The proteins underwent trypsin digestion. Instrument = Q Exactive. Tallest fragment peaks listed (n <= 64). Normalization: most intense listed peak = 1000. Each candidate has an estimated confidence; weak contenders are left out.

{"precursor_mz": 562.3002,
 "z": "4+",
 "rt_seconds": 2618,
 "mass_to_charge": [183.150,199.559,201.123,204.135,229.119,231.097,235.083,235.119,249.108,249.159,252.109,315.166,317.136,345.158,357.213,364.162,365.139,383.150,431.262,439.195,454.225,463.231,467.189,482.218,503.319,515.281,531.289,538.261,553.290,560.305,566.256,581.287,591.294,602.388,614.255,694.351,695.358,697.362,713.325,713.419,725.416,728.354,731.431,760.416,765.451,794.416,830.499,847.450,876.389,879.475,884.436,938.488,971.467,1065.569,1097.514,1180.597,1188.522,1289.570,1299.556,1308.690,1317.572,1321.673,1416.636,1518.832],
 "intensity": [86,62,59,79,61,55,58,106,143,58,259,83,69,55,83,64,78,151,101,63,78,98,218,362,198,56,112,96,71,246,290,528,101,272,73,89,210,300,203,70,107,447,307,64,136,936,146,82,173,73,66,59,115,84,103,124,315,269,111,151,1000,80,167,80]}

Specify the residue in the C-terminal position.
The residue is lysine (K).

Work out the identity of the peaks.
204.135 is y_2 +GK | 431.262 is y_4 +VQ | 560.305 is y_5 +E | 697.362 is y_6 +H | 794.416 is y_7 +P | 1065.569 is y_10 +GTI | 1180.597 is y_11 +D | 1308.690 is y_12 +K | 1518.832 is y_14 +PL | 252.109 is b_2 +HN | 383.150 is b_3 +M | 482.218 is b_4 +V | 581.287 is b_5 +V | 728.354 is b_6 +F | 938.488 is b_8 +PL | 315.166 is y_3-NH3 | 235.083 is b_2-NH3 | 365.139 is b_3-H2O | 1321.673 is b_12-H2O | 454.225 is a_4 | 553.290 is a_5 | 345.158 is internal NMV | 357.213 is internal LKD | 364.162 is internal PHE | 463.231 is internal PHEV

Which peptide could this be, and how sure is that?
1. HNMVVFPLKDGTIPHEVQGK - 99%
Likely also present: VDDHVFYTE/2 at m/z 562.75, with 249.108 is y_2 | 467.189 is b_4 | 566.256 is b_5 | 713.325 is b_6 | 876.389 is b_7